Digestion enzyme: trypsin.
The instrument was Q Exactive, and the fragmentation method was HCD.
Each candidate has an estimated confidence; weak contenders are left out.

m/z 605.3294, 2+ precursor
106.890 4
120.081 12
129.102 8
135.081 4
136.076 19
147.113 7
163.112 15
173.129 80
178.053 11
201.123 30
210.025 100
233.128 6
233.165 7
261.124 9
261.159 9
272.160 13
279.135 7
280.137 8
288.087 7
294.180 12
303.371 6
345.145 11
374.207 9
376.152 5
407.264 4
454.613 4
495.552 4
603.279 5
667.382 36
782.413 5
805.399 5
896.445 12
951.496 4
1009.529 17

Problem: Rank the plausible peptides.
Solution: {"SLLNDPYIFK": "99%"}

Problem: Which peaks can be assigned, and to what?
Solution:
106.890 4 none
120.081 12 imm F
129.102 8 y1-H2O
135.081 4 none
136.076 19 imm Y
147.113 7 y1
163.112 15 none
173.129 80 a2
178.053 11 none
201.123 30 b2
210.025 100 none
233.128 6 internal PY-CO
233.165 7 internal IF-CO
261.124 9 internal PY
261.159 9 internal IF
272.160 13 none
279.135 7 none
280.137 8 none
288.087 7 none
294.180 12 y2
303.371 6 none
345.145 11 none
374.207 9 internal PYI
376.152 5 internal DPY
407.264 4 y3
454.613 4 none
495.552 4 none
603.279 5 none
667.382 36 y5
782.413 5 y6
805.399 5 none
896.445 12 y7
951.496 4 none
1009.529 17 y8

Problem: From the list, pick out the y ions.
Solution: y1, y2, y3, y5, y6, y7 and y8.

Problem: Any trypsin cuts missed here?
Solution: None were missed.